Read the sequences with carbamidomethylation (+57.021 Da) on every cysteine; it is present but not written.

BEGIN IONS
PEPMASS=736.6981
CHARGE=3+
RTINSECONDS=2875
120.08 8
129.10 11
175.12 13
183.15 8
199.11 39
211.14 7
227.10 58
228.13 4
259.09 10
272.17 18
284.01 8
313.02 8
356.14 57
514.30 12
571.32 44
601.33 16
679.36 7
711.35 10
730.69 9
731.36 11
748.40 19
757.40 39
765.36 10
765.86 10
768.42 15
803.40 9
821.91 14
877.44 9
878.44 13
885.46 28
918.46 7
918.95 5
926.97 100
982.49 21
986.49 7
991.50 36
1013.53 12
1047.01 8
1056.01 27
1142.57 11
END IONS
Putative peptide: PEEPLLEEEEKQWGPLER - firm, 99%
PTMs: none
Error: -1.0 ppm
Matched intensity: 77%
Cleavages seen: 11 of 17
Measured neutral mass: 2207.072 Da
Order not fixed by the main ion series: E7-K11, P15-E17
Identified fragments:
175.12  y1
183.15  PL-28 internal
199.11  a2
211.14  PL internal
227.10  b2
259.09  EE internal
356.14  b3
514.30  y4
571.32  y5
679.36  b6
711.35  PLLEEE internal
730.69  p-18(3+)
757.40  y6
765.36  y12(2+)
765.86  y12(2+)+i
821.91  y13(2+)
878.44  y14(2+)
885.46  y7
918.46  y15-17(2+)
926.97  y15(2+)
982.49  y16-18(2+)
991.50  y16(2+)
1047.01  y17-18(2+)
1056.01  y17(2+)

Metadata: Species: Homo sapiens. For these spectra the fragmentation method was HCD.